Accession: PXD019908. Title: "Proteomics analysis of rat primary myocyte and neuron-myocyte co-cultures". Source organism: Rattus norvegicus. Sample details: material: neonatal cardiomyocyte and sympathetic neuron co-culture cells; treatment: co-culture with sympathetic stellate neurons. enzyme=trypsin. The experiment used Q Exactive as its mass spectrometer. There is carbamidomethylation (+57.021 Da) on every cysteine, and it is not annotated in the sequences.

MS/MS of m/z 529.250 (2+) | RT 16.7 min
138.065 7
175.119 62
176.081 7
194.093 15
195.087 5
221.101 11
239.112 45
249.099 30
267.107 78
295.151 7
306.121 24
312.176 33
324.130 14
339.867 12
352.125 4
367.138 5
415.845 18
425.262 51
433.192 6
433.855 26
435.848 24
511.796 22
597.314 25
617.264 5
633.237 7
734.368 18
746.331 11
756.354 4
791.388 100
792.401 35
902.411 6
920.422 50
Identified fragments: y1+ 175.12 | GH internal 195.09 | a2+ 239.11 | b2-H2O+ 249.10 | b2+ 267.11 | y2-NH3+ 295.15 | b3-H2O+ 306.12 | y2+ 312.18 | b3+ 324.13 | GHGD internal 367.14 | y3+ 425.26 | b8-H2O++ 433.19 | y5+ 597.31 | b6+ 633.24 | y6+ 734.37 | b7+ 746.33 | y7+ 791.39 | y8-H2O+ 902.41 | y8+ 920.42
Assignment: HEGHGDLHR (very high)
Modified residues: none
Molecular formula: C43H64N18O14
Calculated mass: 1056.4849 Da
Explained intensity: 75%
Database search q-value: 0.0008
Cleavage: one end was not made by the enzyme
Order not fixed by the main ion series: G5-D6